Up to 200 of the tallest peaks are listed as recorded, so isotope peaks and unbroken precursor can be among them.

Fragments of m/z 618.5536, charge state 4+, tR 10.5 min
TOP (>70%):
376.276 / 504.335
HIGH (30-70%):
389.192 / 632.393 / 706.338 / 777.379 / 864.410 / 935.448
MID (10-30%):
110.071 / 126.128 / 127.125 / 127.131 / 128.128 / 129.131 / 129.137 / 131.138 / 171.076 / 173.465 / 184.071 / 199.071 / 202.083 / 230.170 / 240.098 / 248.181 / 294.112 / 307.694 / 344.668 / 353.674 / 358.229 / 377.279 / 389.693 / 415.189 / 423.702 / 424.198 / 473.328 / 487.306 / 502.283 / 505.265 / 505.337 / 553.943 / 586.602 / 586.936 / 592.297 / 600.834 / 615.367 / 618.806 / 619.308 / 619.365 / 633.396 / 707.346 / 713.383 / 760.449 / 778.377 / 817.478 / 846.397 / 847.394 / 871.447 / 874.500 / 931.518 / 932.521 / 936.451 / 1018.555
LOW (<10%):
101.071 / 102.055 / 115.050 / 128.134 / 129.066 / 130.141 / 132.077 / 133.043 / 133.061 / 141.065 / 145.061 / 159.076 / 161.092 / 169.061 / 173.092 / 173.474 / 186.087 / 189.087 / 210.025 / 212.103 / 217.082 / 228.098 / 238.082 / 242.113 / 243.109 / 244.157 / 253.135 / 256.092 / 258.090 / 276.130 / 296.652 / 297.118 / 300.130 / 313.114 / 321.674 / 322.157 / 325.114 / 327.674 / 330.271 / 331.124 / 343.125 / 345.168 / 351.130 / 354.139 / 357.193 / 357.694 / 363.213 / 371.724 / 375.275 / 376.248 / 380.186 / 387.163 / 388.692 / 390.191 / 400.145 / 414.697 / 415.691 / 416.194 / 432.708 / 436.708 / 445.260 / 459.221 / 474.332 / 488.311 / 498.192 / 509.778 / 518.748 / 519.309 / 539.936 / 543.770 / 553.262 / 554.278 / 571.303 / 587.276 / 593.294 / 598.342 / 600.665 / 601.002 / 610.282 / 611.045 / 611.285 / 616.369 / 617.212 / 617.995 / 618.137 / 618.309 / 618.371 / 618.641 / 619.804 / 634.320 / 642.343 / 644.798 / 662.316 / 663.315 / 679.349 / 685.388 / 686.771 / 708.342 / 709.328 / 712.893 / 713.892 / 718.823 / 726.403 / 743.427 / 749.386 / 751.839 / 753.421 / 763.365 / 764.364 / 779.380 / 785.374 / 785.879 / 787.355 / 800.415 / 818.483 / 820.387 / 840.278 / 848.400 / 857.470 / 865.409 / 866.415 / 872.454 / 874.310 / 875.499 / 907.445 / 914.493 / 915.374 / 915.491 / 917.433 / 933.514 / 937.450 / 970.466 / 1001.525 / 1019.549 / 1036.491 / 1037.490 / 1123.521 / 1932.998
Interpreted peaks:
imm(Q)	101.071
imm(E)	102.055
int. GG	115.050
tag reporter	126.128
tag reporter	127.125
tag reporter	127.131
tag reporter	128.128
tag reporter	128.134
tag reporter	129.131
tag reporter	129.137
tag reporter	130.141
tag reporter	131.138
int. AS-H2O	141.065
int. SG	145.061
int. AS	159.076
int. TS-CO	161.092
int. TS-H2O	171.076
int. AT	173.092
int. SN-H2O	184.071
int. NA	186.087
int. TS	189.087
int. SE-H2O	199.071
int. SN	202.083
int. SE	217.082
whole tag	230.170
int. GGQ	243.109
y2-NH3++	244.157
int. GGGQ	300.130
int. GGSE	331.124
b1	358.229
y1	376.276
y1 isotope	377.279
y2-NH3	487.306
y2-NH3 isotope	488.311
y2	504.335
b2	505.265
y2 isotope	505.337
y8++	509.778
b3	592.297
y3-NH3	615.367
y3-NH3 isotope	616.369
y3	632.393
y3 isotope	633.396
b4-CH4SO	642.343
b4	706.338
b4 isotope	707.346
b5-CH4SO	713.383
y4-NH3	743.427
a5	749.386
y4	760.449
b5	777.379
b5 isotope	778.377
b5 2nd isotope	779.380
b6-CH4SO	800.415
y5	817.478
y5 isotope	818.483
b6-H2O	846.397
b6-H2O isotope	847.394
b6-H2O 2nd isotope	848.400
y6-NH3	857.470
b6	864.410
b6 isotope	865.409
b6 2nd isotope	866.415
b7-CH4SO	871.447
b7-CH4SO isotope	872.454
y6	874.500
y6 isotope	875.499
a7	907.445
y7-NH3	914.493
y7-NH3 isotope	915.491
b7-H2O	917.433
y7	931.518
y7 isotope	932.521
b7	935.448
b7 isotope	936.451
b7 2nd isotope	937.450
y8-NH3	1001.525
y8	1018.555
y8 isotope	1019.549
b8	1036.491
b8 isotope	1037.490
b9	1123.521
Rank 1: (tmt)-QM(ox)SNASATSGGSESGGGQQQK(tmt) (very strong)
Molecular formula: C91[13C]8H165N29[15N]2O40S
Intensity explained: 57%
Bond coverage: 17 of 20
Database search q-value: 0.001
Neutral mass: 2470.185 Da
Order not fixed by the main ion series: G10-E13

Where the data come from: The analysed material came from Thermochaetoides thermophila. Sample conditions: strain: CGMCC 3.17990; material: mycelium; medium: CCM medium; time: 3 days growth; temperature: 30, 50 and 55 °C mixed in one TMT set; fraction: 1. Digestion enzyme: trypsin. Mass spectrometer Q Exactive Plus, fragmentation HCD.